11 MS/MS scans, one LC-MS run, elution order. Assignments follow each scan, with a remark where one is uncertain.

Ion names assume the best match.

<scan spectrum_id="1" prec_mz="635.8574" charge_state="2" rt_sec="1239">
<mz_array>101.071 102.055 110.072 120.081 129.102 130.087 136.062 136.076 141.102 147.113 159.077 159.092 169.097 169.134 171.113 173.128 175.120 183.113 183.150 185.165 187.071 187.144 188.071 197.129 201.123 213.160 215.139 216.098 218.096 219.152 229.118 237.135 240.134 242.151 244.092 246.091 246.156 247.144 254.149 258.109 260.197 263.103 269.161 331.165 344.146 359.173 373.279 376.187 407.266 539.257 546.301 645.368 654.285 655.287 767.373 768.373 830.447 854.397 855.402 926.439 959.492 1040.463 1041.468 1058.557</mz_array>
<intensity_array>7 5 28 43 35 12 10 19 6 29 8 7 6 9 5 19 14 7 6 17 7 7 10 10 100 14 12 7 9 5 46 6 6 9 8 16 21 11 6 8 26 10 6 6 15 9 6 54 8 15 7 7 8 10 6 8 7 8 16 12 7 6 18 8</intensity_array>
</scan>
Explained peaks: 102.055 [E immonium]; 175.120 [y(1)+]; 185.165 [a(2)+]; 213.160 [b(2)+]; 546.301 [y(5)+]; 645.368 [y(6)+]; 830.447 [y(8)+]; 959.492 [y(9)+]; 1058.557 [y(10)+]
Possible identities: {"LVVENAVGNISR": "85%", "other": "15%"}
Molecular formula: C54H95N17O18
Precursor error: -3.0 ppm

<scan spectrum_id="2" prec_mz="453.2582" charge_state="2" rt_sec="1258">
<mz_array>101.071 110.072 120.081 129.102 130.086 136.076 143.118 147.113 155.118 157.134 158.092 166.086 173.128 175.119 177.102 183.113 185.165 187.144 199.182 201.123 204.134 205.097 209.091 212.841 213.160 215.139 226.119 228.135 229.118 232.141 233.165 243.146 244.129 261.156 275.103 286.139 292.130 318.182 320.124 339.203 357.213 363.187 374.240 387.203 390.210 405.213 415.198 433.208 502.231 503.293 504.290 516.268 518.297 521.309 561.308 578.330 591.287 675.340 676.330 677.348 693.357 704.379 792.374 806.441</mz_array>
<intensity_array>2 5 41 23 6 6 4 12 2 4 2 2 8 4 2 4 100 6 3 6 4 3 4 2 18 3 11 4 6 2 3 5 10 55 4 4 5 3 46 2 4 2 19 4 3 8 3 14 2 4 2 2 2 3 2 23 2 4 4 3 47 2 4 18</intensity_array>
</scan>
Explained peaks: 120.081 [F immonium]; 129.102 [y(1)-H2O+]; 130.086 [y(1)-NH3+]; 147.113 [y(1)+]; 177.102 [int(GF-CO)]; 185.165 [a(2)+]; 201.123 [int(LD-CO)]; 205.097 [int(GF)]; 213.160 [b(2)+]; 228.135 [int(IN)]; 229.118 [int(LD)]; 243.146 [y(2)-H2O+]; 244.129 [y(2)-NH3+]; 261.156 [y(2)+]; 286.139 [int(LDG)]; 318.182 [int(GFI)]; 320.124 [int(DGF)]; 357.213 [y(3)-NH3+]; 374.240 [y(3)+]; 433.208 [int(LDGF)]; 521.309 [y(4)+]; 561.308 [y(5)-NH3+]; 578.330 [y(5)+]; 675.340 [y(6)-H2O+]; 676.330 [y(6)-NH3+]; 693.357 [y(6)+]; 806.441 [y(7)+]
Possible identities: {"VLDGFINK": "99%"}
Molecular formula: C42H68N10O12
Precursor error: +0.0 ppm

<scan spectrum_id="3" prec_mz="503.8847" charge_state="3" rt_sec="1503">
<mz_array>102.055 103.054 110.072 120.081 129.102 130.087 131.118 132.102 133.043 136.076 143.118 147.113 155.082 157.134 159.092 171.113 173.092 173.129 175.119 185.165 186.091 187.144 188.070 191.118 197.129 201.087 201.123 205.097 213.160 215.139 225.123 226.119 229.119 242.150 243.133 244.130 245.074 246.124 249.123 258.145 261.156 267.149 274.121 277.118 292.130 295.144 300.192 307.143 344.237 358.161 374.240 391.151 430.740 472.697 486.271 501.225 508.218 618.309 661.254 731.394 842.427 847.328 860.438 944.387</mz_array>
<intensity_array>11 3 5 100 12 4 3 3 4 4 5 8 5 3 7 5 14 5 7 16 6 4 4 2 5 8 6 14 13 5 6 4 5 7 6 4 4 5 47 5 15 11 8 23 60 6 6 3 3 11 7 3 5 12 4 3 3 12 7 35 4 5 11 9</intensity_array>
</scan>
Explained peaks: 102.055 [E immonium]; 110.072 [H immonium]; 120.081 [F immonium]; 129.102 [y(1)-H2O+]; 130.087 [y(1)-NH3+]; 133.043 [C(cam) immonium]; 147.113 [y(1)+]; 159.092 [W immonium]; 173.092 [a(2)+]; 201.087 [b(2)+]; 307.143 [y(2)+]; 472.697 [y(7)++]; 501.225 [y(4)+]; 508.218 [y(8)++]; 661.254 [y(5)+]; 847.328 [y(6)+]; 944.387 [y(7)+]
Possible identities: {"AEFFAPWC[Carbamidomethyl]GHC[Carbamidomethyl]K": "98%"}
Molecular formula: C69H92N18O17S2
Precursor error: -0.4 ppm

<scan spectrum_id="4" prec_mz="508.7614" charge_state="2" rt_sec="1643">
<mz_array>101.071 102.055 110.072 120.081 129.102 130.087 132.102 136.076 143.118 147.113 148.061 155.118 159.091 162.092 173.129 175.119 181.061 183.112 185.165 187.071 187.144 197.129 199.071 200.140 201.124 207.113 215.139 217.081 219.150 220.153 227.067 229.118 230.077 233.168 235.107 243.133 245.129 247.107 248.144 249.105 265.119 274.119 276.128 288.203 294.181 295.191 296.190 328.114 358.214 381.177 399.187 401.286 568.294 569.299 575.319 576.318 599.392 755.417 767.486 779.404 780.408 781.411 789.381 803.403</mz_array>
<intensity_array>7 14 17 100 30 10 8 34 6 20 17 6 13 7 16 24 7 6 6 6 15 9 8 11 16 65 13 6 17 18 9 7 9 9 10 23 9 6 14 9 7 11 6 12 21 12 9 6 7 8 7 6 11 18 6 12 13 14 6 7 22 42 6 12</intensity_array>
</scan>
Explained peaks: 102.055 [E immonium]; 159.091 [W immonium]; 175.119 [y(1)+]; 200.140 [a(2)+]; 789.381 [y(6)+]
Possible identities: {"NLDEIAWR": "25%", "other": "75%"}

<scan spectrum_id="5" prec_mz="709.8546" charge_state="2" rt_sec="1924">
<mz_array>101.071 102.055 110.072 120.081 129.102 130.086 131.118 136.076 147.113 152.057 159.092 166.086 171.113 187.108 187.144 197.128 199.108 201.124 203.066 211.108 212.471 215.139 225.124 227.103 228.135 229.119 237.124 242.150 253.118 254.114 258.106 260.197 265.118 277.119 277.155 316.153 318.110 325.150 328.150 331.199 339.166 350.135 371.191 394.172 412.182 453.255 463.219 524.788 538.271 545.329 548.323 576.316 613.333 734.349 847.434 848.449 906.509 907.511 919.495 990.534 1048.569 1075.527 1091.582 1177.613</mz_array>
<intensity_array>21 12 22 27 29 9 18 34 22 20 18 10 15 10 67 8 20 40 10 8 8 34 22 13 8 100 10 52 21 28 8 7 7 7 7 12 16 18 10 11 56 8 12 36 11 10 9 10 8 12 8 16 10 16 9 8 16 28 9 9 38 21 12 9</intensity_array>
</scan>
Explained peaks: 102.055 [E immonium]; 129.102 [y(1)-H2O+]; 130.086 [y(1)-NH3+]; 147.113 [y(1)+]; 159.092 [W immonium]; 187.144 [a(2)+]; 197.128 [b(2)-H2O+]; 215.139 [b(2)+]; 538.271 [y(9)++]; 734.349 [y(6)+]; 847.434 [y(7)+]; 1075.527 [y(9)+]
Possible identities: {"TIEPMINEGTWK": "80%", "other": "20%"}

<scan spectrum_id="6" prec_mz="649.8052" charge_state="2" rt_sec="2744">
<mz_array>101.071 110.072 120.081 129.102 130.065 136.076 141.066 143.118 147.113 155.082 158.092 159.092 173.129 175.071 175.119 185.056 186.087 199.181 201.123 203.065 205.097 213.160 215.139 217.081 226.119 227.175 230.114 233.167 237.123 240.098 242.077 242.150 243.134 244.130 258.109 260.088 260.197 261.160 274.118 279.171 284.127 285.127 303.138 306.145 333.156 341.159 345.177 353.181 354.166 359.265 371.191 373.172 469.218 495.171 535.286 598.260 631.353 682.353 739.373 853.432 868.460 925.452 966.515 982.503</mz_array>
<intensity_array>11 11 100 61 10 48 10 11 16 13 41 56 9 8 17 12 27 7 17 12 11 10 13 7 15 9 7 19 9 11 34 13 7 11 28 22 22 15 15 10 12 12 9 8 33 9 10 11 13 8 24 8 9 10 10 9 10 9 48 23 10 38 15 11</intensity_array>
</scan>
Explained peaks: 101.071 [Q immonium]; 136.076 [Y immonium]; 155.082 [b(2)+]; 159.092 [W immonium]; 260.197 [y(2)+]; 341.159 [b(3)+]; 469.218 [b(4)+]; 598.260 [b(5)+]
Possible identities: {"PGWQEYYDKL": "60%", "other": "40%"}

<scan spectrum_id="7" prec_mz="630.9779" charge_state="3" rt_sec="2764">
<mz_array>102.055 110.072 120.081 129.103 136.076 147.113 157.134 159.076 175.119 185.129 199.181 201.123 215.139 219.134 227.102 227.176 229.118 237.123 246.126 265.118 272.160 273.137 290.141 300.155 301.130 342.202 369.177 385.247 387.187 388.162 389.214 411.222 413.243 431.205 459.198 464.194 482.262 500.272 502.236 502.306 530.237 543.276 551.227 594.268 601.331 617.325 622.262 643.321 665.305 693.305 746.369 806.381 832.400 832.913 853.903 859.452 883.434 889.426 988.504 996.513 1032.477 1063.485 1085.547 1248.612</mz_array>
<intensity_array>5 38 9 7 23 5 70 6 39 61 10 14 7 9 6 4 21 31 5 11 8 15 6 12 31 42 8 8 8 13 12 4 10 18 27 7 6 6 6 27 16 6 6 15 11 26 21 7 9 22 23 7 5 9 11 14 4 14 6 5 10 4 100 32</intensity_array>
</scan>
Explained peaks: 102.055 [E immonium]; 110.072 [H immonium]; 136.076 [Y immonium]; 157.134 [a(2)+]; 159.076 [int(AS)]; 175.119 [y(1)+]; 185.129 [b(2)+]; 201.123 [int(DL-CO)]; 227.102 [int(PE)]; 229.118 [int(DL)]; 273.137 [int(YH-CO)]; 301.130 [int(YH)]; 388.162 [int(SYH)]; 389.214 [y(3)+]; 459.198 [int(ASYH)]; 464.194 [int(YHY)]; 543.276 [y(9)++]; 551.227 [int(SYHY)]; 617.325 [y(5)+]; 643.321 [b(6)+]; 746.369 [y(6)+]; 806.381 [b(7)+]; 853.903 [y(14)++]; 859.452 [y(7)+]; 889.426 [y(15)++]; 988.504 [y(8)+]; 1032.477 [b(9)+]; 1085.547 [y(9)+]; 1248.612 [y(10)+]
Possible identities: {"IAASYHYPEIEDLVDR": "99%"}
Molecular formula: C85H127N21O28
Precursor error: -2.2 ppm

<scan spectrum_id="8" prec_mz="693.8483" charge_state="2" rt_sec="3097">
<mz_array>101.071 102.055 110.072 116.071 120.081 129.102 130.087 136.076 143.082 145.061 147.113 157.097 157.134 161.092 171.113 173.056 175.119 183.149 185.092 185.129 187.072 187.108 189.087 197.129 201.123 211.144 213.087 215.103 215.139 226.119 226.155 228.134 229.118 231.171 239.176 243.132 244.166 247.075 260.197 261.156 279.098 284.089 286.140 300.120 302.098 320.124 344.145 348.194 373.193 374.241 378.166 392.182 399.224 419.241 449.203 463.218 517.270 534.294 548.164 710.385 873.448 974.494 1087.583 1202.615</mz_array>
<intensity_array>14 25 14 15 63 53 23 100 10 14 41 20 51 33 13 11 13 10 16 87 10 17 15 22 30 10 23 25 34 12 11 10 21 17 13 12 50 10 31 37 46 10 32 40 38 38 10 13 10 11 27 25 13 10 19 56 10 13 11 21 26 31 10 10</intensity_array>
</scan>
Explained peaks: 120.081 [F immonium]; 136.076 [Y immonium]; 157.097 [a(2)+]; 175.119 [y(1)+]; 185.092 [b(2)+]; 300.120 [b(3)+]; 710.385 [y(6)+]; 873.448 [y(7)+]; 974.494 [y(8)+]; 1087.583 [y(9)+]; 1202.615 [y(10)+]
Possible identities: {"SPDLTYFITSSR": "90%"}
Molecular formula: C62H95N15O21
Precursor error: -0.5 ppm

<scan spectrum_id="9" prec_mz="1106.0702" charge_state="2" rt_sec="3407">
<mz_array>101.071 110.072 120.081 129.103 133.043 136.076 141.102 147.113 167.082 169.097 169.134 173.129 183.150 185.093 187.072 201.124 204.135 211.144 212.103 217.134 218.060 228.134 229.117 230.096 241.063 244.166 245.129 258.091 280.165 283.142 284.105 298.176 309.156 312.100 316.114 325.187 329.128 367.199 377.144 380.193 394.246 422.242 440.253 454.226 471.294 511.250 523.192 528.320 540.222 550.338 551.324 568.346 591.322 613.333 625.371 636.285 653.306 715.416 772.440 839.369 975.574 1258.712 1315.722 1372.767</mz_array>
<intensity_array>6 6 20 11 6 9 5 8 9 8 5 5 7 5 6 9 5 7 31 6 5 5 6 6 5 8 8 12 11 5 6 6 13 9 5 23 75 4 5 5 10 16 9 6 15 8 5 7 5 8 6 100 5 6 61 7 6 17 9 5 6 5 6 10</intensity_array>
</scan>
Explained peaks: 120.081 [F immonium]; 129.103 [y(1)-H2O+]; 133.043 [a(1)+]; 141.102 [int(PA-CO)]; 147.113 [y(1)+]; 167.082 [int(PS-H2O)]; 169.097 [int(PA)]; 185.093 [int(PS)]; 212.103 [int(PN)]; 217.134 [int(FP-CO)]; 228.134 [int(NL)]; 230.096 [a(2)+]; 245.129 [int(FP)]; 258.091 [b(2)+]; 283.142 [int(APN)]; 309.156 [int(PPN)]; 325.187 [int(PNL)]; 329.128 [b(3)+]; 380.193 [int(PAPN)]; 422.242 [int(PPNI)]; 471.294 [y(4)+]; 511.250 [int(PNLE[Carbamidomethyl])]; 523.192 [b(5)-NH3+]; 540.222 [b(5)+]; 551.324 [y(5)-NH3+]; 568.346 [y(5)+]; 636.285 [b(6)-NH3+]; 653.306 [b(6)+]; 715.416 [y(6)+]; 839.369 [b(7)+]; 975.574 [y(8)+]; 1258.712 [y(11)+]; 1315.722 [y(12)+]; 1372.767 [y(13)+]
Possible identities: {"C[Carbamidomethyl]PAPNLE[Carbamidomethyl]GGPSVFIFPPNIK": "90%"}
Molecular formula: C102H155N25O28S
Precursor error: +2.9 ppm

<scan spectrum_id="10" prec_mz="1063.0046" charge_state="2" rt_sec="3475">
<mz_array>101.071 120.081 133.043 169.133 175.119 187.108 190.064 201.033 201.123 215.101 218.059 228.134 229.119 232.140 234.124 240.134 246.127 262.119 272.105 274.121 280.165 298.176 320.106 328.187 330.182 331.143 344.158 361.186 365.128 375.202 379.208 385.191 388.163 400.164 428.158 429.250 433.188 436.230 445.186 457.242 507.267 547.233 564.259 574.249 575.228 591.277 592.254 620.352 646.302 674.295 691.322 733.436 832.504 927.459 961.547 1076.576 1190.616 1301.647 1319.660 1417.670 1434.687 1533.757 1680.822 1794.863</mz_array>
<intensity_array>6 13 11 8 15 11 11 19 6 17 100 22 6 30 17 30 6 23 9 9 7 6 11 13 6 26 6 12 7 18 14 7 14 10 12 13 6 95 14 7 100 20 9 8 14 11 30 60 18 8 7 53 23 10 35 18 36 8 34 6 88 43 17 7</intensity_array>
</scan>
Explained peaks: 120.081 [F immonium]; 133.043 [C(cam) immonium]; 175.119 [y(1)+]; 187.108 [int(VD-CO)]; 190.064 [a(2)+]; 201.123 [int(EV-CO)]; 215.101 [int(VD)]; 218.059 [b(2)+]; 228.134 [int(LN)]; 229.119 [int(EV)]; 232.140 [y(2)+]; 234.124 [int(NF-CO)]; 246.127 [int(C[Carbamidomethyl]L-CO)]; 262.119 [int(NF)]; 274.121 [int(C[Carbamidomethyl]L)]; 331.143 [b(3)+]; 361.186 [int(NFV)]; 375.202 [int(LNF)]; 379.208 [y(3)+]; 388.163 [int(C[Carbamidomethyl]LN)]; 428.158 [b(4)-NH3+]; 436.230 [y(4)+]; 445.186 [b(4)+]; 507.267 [y(5)+]; 564.259 [a(5)+]; 574.249 [b(5)-H2O+]; 575.228 [b(5)-NH3+]; 592.254 [b(5)+]; 620.352 [y(6)+]; 674.295 [b(6)-NH3+]; 691.322 [b(6)+]; 733.436 [y(7)+]; 832.504 [y(8)+]; 961.547 [y(9)+]; 1076.576 [y(10)+]; 1190.616 [y(11)+]; 1301.647 [y(12)-H2O+]; 1319.660 [y(12)+]; 1417.670 [y(13)-NH3+]; 1434.687 [y(13)+]; 1533.757 [y(14)+]; 1680.822 [y(15)+]; 1794.863 [y(16)+]
Possible identities: {"GC[Carbamidomethyl]LNFVDENDEVLLAGFGR": "99%"}
Molecular formula: C92H141N25O31S
Precursor error: +0.0 ppm

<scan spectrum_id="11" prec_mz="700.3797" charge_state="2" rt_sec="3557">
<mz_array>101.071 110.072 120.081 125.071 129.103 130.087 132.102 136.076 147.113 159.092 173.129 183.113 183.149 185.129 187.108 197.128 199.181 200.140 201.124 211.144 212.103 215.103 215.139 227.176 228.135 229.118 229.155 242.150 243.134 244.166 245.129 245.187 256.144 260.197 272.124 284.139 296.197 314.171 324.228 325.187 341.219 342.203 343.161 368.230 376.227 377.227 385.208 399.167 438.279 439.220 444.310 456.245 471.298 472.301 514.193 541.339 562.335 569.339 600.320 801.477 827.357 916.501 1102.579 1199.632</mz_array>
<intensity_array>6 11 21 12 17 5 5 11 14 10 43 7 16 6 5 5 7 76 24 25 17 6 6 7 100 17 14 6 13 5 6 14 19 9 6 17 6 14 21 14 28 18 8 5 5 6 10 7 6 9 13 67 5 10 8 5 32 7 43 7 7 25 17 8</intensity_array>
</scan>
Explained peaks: 129.103 [y(1)-H2O+]; 130.087 [y(1)-NH3+]; 147.113 [y(1)+]; 159.092 [W immonium]; 173.129 [a(2)+]; 183.113 [b(2)-H2O+]; 201.124 [b(2)+]; 260.197 [y(2)+]; 314.171 [int(IEA)]; 399.167 [int(PWD)]; 514.193 [int(PWDD)]; 600.320 [y(10)++]; 801.477 [y(7)+]; 916.501 [y(8)+]; 1102.579 [y(9)+]; 1199.632 [y(10)+]
Possible identities: {"TVPWDDIEALLK": "99%"}
Molecular formula: C65H102N14O20
Precursor error: +3.8 ppm

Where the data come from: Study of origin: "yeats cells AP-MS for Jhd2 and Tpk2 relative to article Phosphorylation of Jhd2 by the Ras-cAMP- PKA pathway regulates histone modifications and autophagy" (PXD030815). Biological source: Saccharomyces cerevisiae. The study asks how glucose availability, via the Ras-cAMP-PKA pathway, regulates histone H3K4 trimethylation through phosphorylation of the demethylase Jhd2 by the PKA subunit Tpk2. Affinity purification-mass spectrometry of tagged Jhd2 and Tpk2 from yeast was used to find interacting proteins and to map Jhd2 phosphorylation sites (S321, S340). Yeast grown in YPD to OD600 1.0; bead-beater lysis; anti-FLAG or IgG bead pull-down of tagged bait; on-bead reduction, alkylation, trypsin digestion; C18 desalting; nanoLC (PepMap C18, 70 min gradient) on Q Exactive HF, DDA; Proteome Discoverer search with phosphosites. Proteins were cut into peptides with trypsin. MS2 spectra: HCD, acquired on Q Exactive HF.